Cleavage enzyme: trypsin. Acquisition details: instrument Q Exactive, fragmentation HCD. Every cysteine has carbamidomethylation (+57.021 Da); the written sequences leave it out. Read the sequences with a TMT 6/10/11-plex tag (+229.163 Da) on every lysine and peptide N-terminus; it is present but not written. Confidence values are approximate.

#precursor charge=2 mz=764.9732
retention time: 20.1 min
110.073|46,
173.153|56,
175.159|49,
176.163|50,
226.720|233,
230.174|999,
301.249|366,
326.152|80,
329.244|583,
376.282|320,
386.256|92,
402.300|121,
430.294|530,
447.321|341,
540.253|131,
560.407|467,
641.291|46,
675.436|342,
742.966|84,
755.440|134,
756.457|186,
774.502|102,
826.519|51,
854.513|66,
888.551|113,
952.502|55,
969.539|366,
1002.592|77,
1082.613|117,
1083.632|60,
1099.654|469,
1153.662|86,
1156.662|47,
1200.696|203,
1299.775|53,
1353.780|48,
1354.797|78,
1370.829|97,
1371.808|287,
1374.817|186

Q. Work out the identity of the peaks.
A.
376.282: y1
447.321: y2
560.407: y3
675.436: y4
774.502: y5
888.551: y6
1002.592: y7
1099.654: y8
1200.696: y9
329.244: b1
430.294: b2
755.440: b5
854.513: b6
969.539: b7
1153.662: b9
952.502: b7-NH3
301.249: a1
402.300: a2
826.519: a6
756.457: p-NH3²⁺
326.152: int(PNN)
540.253: int(PNNVD)
230.174: whole tag

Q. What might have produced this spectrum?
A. VTPNNVDIAK
Estimated probability: 99%
Runners-up: none